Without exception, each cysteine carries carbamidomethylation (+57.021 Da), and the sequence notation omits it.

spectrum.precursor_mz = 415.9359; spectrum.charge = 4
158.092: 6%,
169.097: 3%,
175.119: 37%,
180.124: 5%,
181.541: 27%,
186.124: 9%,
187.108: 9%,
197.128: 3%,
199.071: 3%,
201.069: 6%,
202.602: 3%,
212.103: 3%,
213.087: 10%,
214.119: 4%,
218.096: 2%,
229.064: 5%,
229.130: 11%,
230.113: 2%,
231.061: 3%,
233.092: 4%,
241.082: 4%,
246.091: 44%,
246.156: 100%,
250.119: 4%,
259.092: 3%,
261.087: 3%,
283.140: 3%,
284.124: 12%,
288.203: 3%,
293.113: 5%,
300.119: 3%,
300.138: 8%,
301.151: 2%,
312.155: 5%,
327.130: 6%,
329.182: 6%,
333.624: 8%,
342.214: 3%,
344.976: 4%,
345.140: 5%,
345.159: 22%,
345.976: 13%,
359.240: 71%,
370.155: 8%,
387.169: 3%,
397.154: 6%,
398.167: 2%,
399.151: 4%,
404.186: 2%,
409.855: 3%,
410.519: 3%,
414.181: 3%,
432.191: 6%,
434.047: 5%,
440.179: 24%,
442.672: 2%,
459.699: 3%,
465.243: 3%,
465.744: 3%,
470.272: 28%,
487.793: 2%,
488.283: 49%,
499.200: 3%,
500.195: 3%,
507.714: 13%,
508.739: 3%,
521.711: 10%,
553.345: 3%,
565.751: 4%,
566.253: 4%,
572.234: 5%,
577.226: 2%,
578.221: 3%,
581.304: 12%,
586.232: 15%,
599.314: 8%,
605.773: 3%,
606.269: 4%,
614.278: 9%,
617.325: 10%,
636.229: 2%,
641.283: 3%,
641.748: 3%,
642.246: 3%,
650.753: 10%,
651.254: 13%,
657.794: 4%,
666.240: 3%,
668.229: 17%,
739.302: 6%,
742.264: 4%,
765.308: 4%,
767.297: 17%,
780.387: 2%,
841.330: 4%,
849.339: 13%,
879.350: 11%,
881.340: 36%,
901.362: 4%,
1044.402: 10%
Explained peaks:
  175.119 y1 +R
  246.156 y2 +A
  359.240 y3 +L
  180.124 y3^2
  488.283 y4 +E
  617.325 y5 +E
  780.387 y6 +Y
  246.091 b2 +MN
  345.159 b3 +V
  432.191 b4 +S
  668.229 b6 +PD(al)
  767.297 b7 +V
  881.340 b8 +N
  1044.402 b9 +Y
  158.092 y1-NH3
  229.130 y2-NH3
  342.214 y3-NH3
  470.272 y4-H2O
  599.314 y5-H2O
  606.269 y10-H2O^2
  229.064 b2-NH3
  414.181 b4-H2O
  218.096 a2
  739.302 a7
  169.097 int(VS-H2O)
  186.124 int(NV-CO)
  187.108 int(VS)
  214.119 int(NV)
  241.082 int(EE-H2O)
  259.092 int(EE)
  283.140 int(NVS-H2O)
  293.113 int(YE)
  301.151 int(NVS)
  742.264 int(PD(al)VNYE)
Call: MNVSPDVNYEELAR + an aluminium ion in place of three protons (+23.958 Da) (site open), probability 90%
Observed mass: 1659.714 Da

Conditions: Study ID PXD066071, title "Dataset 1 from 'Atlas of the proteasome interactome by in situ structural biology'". Sample origin: Homo sapiens. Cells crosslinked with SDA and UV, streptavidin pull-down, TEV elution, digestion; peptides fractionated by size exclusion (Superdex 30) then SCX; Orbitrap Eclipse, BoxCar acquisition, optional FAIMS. Conditions of this sample: treatment: in situ SDA crosslinking with UV; fraction: SEC fraction 10. Digest: trypsin. The instrument was Orbitrap Eclipse.